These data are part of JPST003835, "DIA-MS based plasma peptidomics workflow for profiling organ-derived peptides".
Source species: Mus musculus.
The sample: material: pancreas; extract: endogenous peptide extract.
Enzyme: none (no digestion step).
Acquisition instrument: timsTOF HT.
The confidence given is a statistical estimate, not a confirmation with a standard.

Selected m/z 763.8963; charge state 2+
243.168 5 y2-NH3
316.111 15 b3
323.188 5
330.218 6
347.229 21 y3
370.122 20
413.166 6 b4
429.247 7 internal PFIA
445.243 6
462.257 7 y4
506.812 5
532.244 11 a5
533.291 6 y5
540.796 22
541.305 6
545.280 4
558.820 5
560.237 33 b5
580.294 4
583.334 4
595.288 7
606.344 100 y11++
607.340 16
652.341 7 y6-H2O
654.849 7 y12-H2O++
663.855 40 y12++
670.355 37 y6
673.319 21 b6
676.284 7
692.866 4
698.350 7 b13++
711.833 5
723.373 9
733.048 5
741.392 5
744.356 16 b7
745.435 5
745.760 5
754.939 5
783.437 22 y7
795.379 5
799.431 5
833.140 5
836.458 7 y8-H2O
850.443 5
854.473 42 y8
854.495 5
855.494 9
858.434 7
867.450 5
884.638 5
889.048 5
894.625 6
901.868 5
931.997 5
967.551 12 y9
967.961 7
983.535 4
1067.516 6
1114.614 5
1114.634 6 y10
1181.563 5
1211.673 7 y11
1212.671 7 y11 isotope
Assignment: AEDPFIAIHADSKL (confidence 0.99)
Calculated mass: 1525.7777 Da
Mass error: +0.3 ppm
Intensity explained: 63%
Observed mass: 1525.778 Da
Order not fixed by the main ion series: A1-E2, S12-K13